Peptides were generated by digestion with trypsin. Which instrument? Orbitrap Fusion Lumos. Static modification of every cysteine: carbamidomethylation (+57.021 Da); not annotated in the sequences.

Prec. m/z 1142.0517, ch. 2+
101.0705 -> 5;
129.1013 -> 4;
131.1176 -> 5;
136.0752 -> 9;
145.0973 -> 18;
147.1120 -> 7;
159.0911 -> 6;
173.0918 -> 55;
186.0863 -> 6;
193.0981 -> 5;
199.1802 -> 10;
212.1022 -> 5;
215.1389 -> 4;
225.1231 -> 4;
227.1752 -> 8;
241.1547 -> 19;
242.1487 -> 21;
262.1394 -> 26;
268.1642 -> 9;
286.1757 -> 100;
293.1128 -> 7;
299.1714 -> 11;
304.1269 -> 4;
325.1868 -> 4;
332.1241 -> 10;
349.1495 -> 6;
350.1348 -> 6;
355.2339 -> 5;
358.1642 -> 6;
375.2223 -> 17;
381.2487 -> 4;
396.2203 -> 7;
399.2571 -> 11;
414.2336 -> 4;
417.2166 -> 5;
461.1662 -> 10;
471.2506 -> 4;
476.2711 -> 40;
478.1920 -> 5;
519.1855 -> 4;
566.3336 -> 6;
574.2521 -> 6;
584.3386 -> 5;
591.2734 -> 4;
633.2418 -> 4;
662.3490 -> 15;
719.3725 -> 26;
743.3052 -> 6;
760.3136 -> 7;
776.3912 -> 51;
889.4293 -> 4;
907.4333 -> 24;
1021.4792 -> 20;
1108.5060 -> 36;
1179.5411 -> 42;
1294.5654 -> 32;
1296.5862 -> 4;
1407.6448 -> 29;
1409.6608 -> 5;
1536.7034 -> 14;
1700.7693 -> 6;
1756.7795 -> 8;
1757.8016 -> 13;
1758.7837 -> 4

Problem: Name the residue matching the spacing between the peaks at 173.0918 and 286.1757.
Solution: The difference is 113.0839, which corresponds to leucine or isoleucine (L/I), residue mass 113.0841.

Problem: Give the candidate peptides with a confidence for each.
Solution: TAILQGYELDASNMGGWTLDK
Certainty: secure, 99%

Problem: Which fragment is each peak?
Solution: 286.1757 b3, 173.0918 b2, 776.3912 y7, 1179.5411 y11, 476.2711 y4, 1108.5060 y10, 1294.5654 y12, 1407.6448 y13, 719.3725 y6, 262.1394 y2, 907.4333 y8, 242.1487 int. LQ, 1021.4792 y9, 145.0973 a2, 375.2223 y3, 662.3490 y5, 1536.7034 y14, 399.2571 b4, 299.1714 int. LQG, 332.1241 int. GYE-H2O, 199.1802 int. IL-CO, 136.0752 immonium Y, 268.1642 b3-H2O, 1756.7795 y16, 227.1752 int. IL, 147.1120 y1, 293.1128 int. YE, 350.1348 int. GYE, 349.1495 int. QGY, 566.3336 b6-H2O, 159.0911 immonium W, 186.0863 int. QG, 478.1920 int. QGYE, 584.3386 b6, 355.2339 int. ILQ, 101.0705 immonium Q, 381.2487 b4-H2O, 215.1389 int. TL, 889.4293 y8-H2O, 129.1013 y1-H2O

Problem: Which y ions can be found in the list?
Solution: y1, y2, y3, y4, y5, y6, y7, y8, y9, y10, y11, y12, y13, y14 and y16.

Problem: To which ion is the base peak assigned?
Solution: For m/z 286.1757, the assignment is b3: the first 3 residues (TAI), charge 1+.